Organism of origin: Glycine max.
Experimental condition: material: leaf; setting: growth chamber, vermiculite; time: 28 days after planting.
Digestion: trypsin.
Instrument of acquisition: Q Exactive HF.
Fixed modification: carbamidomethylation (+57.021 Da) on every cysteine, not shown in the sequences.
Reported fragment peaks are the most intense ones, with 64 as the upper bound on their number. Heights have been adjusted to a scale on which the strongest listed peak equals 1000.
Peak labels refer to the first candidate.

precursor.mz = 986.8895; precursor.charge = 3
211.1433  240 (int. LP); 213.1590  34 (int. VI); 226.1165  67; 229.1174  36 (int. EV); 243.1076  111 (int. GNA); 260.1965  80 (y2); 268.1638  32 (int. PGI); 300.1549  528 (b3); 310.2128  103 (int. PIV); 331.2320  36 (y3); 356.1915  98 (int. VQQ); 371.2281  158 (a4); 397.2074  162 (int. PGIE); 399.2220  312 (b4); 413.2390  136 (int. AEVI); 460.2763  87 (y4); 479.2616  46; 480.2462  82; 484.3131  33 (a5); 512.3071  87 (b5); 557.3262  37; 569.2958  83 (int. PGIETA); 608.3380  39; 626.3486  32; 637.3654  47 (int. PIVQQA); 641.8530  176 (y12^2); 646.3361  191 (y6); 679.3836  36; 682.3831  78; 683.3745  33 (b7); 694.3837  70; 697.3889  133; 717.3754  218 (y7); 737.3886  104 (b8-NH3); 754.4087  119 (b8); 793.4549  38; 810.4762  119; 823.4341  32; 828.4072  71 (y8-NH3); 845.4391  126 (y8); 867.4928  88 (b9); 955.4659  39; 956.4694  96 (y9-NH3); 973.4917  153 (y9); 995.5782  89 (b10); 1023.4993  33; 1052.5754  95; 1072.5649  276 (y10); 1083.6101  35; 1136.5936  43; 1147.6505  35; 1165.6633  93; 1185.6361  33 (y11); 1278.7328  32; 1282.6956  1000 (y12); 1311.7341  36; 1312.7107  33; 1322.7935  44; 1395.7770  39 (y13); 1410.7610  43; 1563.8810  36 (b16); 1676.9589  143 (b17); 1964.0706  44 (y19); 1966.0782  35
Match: VAEVIGNALKPGIETALPIVQQAGEEALK 98%
Modifications: none; Formula: C132H224N34O42; Precursor mass error: +1.0 ppm; Explained intensity: 79%; Cleavages seen: 18 of 28; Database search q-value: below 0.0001; Species: Glycine max; Neutral mass: 2957.647 Da; Order not shown by the fragments: V1-E3, G6-N7, P11-A16, G24-E25, L28-K29